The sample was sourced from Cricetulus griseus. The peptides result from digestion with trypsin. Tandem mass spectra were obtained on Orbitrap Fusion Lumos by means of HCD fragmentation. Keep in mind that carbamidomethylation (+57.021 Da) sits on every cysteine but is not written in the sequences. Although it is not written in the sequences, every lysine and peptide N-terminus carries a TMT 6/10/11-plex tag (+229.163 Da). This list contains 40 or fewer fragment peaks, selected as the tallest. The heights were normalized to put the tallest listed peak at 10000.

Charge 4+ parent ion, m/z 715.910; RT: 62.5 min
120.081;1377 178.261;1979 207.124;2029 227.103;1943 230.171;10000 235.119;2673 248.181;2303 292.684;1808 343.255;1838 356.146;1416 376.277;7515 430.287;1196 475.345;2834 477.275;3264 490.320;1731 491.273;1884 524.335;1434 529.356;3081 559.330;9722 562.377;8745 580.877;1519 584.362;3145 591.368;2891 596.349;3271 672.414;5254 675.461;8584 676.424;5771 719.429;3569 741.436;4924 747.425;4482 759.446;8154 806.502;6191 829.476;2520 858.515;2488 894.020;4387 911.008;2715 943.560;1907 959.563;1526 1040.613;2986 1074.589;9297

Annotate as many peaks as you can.
376.28 [y1], 475.35 [y2], 562.38 [y3], 675.46 [y4], 806.50 [y5], 943.56 [y6], 1040.61 [y7], 894.02 [y11++], 596.35 [y11+++], 343.26 [b1], 559.33 [b3], 672.41 [b4], 759.45 [b5], 858.52 [b6], 959.56 [b7], 1074.59 [b8], 829.48 [b11++], 911.01 [b12++], 741.44 [b5-H2O], 207.12 [PH-CO internal], 227.10 [PE internal], 235.12 [PH internal], 584.36 [PEK internal], 747.43 [PEKY internal], 230.17 [cleaved tag]

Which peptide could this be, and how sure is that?
LTDISVTDPEKYPHMLSVK
Match probability: 99%
Likely co-fragmented peptide: VTVFPPSPEELQTNK (3+, m/z 715.40): 430.29 [b2], 490.32 [y2], 529.36 [b3], 591.37 [y3], 676.42 [b4], 719.43 [y4]